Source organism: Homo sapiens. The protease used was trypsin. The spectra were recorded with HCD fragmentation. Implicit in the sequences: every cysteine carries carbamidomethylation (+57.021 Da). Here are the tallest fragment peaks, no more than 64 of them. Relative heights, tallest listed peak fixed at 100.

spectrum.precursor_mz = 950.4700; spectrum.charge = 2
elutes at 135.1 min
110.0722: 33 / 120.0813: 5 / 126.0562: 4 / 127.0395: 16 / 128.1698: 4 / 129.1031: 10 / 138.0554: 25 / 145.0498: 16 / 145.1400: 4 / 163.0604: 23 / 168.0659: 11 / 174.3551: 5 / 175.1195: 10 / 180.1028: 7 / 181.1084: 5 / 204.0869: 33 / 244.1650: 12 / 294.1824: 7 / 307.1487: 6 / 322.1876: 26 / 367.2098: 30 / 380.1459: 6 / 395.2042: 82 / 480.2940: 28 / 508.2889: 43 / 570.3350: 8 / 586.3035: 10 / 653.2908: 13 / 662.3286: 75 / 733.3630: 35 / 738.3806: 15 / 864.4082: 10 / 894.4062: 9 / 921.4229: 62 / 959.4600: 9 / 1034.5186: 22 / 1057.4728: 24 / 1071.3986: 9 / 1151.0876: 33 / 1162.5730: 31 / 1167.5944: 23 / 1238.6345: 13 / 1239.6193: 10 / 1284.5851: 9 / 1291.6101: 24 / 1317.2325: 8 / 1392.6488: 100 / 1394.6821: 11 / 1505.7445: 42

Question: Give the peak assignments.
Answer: y1+ = 175.1195, y2+ = 322.1876, y6+ = 662.3286, y7+ = 733.3630, y8+ = 864.4082, y9+ = 921.4229, y10+ = 1034.5186, y11+ = 1162.5730, y12+ = 1291.6101, y13+ = 1392.6488, y14+ = 1505.7445, b4+ = 395.2042, b5+ = 508.2889, b7+ = 738.3806, b11+ = 1167.5944, b12+ = 1238.6345, a4+ = 367.2098, a5+ = 480.2940, imm. H = 110.0722, imm. F = 120.0813

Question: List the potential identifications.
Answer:
  VSAHITEQLGMAPGGEFR: 90%

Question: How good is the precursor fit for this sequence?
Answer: Error -2.9 ppm vs. calculated m/z 950.4727.

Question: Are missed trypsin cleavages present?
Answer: Missed cleavages: none.

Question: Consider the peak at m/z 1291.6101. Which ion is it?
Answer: Ion y12+ is the peak at m/z 1291.6101: the last 12 residues (EQLGMAPGGEFR), charge 1+.